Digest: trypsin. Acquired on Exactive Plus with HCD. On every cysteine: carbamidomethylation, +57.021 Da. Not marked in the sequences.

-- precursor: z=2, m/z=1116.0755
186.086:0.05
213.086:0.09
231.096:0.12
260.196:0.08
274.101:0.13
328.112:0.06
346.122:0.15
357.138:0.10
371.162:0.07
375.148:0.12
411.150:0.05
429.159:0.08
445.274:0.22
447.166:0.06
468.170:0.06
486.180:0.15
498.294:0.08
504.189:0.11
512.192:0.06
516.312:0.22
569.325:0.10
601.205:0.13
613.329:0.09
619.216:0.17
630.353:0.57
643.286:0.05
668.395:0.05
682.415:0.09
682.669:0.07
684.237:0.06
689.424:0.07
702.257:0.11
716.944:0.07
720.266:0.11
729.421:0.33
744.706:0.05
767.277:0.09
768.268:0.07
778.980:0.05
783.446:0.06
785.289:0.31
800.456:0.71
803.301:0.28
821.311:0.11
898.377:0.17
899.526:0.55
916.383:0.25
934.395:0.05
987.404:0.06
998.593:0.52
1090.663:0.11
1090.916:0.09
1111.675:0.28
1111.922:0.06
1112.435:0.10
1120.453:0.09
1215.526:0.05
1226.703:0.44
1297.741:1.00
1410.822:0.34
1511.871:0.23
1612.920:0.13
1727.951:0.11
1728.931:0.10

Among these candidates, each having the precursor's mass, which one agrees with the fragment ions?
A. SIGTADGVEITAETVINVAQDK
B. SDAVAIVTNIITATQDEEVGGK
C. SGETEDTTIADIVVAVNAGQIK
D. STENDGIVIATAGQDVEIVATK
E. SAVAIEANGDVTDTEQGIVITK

C, sequence SGETEDTTIADIVVAVNAGQIK.

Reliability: 0.99
Annotated peaks: y2 (260.196) | y4 (445.274) | y5 (516.312) | y6 (630.353) | y7 (729.421) | y8 (800.456) | y9 (899.526) | y10 (998.593) | y11 (1111.675) | y12 (1226.703) | y13 (1297.741) | y14 (1410.822) | y15 (1511.871) | y16 (1612.920) | y17 (1727.951) | b3 (274.101) | b4 (375.148) | b5 (504.189) | b6 (619.216) | b7 (720.266) | b8 (821.311) | b9 (934.395) | b11 (1120.453) | y6-NH3 (613.329) | b4-H2O (357.138) | b5-H2O (486.180) | b6-H2O (601.205) | b7-H2O (702.257) | b8-H2O (803.301) | b9-H2O (916.383) | b12-H2O (1215.526) | internal NA (186.086) | internal ET-H2O (213.086) | internal ET (231.096) | internal TED-H2O (328.112) | internal TED (346.122) | internal TEDT (447.166)